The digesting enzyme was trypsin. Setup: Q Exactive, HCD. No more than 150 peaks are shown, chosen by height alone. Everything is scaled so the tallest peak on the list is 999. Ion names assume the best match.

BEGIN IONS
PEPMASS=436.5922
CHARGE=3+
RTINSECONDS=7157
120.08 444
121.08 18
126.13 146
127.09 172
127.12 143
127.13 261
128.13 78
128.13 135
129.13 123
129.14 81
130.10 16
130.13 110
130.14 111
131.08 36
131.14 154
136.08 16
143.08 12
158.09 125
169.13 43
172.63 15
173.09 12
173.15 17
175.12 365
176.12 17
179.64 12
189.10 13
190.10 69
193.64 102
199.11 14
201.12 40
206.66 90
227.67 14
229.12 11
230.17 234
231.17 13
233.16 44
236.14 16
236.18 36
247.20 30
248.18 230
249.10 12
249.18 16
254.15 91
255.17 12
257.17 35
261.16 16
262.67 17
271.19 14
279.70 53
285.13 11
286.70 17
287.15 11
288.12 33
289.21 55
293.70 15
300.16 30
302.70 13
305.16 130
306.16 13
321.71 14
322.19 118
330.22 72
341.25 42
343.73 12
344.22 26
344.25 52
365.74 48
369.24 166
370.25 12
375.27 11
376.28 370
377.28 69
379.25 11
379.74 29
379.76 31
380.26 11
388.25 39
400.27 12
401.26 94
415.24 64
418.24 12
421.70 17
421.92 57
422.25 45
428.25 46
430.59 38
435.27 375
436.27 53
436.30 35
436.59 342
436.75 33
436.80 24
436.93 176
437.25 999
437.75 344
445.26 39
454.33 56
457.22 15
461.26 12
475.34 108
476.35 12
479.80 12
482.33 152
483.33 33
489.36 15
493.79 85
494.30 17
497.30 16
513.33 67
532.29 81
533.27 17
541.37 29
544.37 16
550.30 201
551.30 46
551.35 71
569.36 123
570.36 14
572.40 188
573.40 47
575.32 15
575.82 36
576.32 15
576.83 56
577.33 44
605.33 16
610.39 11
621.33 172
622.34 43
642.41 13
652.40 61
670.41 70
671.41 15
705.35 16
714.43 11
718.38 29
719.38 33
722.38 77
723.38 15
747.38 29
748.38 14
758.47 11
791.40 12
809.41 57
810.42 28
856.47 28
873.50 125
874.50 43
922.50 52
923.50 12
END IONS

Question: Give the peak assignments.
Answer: {"120.08": "F immonium", "175.12": "y1", "436.59": "precursor(3+)", "127.13": "reporter", "230.17": "tag ion", "550.30": "y4", "436.93": "precursor(3+) iso1", "621.33": "y5", "131.14": "reporter", "482.33": "b2-NH3", "126.13": "reporter", "127.12": "reporter", "128.13": "reporter", "305.16": "y2-NH3", "158.09": "y1-NH3", "873.50": "b6", "569.36": "b3-NH3", "129.13": "reporter", "322.19": "y2", "130.14": "reporter", "130.13": "reporter", "193.64": "b1(2+)", "493.79": "b7(2+)", "532.29": "y4-H2O", "129.14": "reporter", "128.13": "reporter", "722.38": "y6", "670.41": "b4-NH3", "809.41": "y7", "922.50": "y8", "551.30": "y4 iso1", "428.25": "b6-H2O(2+)", "233.16": "LF-CO internal", "874.50": "b6 iso1", "622.34": "y5 iso1", "201.12": "LS internal", "430.59": "precursor-H2O(3+)", "288.12": "TAD internal", "483.33": "b2-NH3 iso1", "300.16": "ADL internal", "379.74": "b5(2+)", "856.47": "b6-NH3", "810.42": "y7 iso1", "344.22": "b4(2+)", "121.08": "F immonium iso1", "533.27": "y4-NH3", "494.30": "b7(2+) iso1", "176.12": "y1 iso1", "261.16": "LF internal", "293.70": "b3(2+)", "671.41": "b4-NH3 iso1", "723.38": "y6 iso1", "570.36": "b3-NH3 iso1", "306.16": "y2-NH3 iso1", "231.17": "tag ion iso1", "418.24": "y3-NH3", "791.40": "y7-H2O", "173.09": "TA internal", "229.12": "DL internal", "758.47": "b5"}

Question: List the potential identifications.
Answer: [TMT6plex]-RLSTADLFR [0.99]

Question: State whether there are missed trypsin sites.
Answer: Yes: after R1 (1 in all).

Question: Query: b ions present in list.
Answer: b1, b3, b4, b5, b6 and b7.

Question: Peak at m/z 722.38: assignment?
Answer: The peak at m/z 722.38 is assigned to y6, which represents the last 6 residues (TADLFR), charge 1+.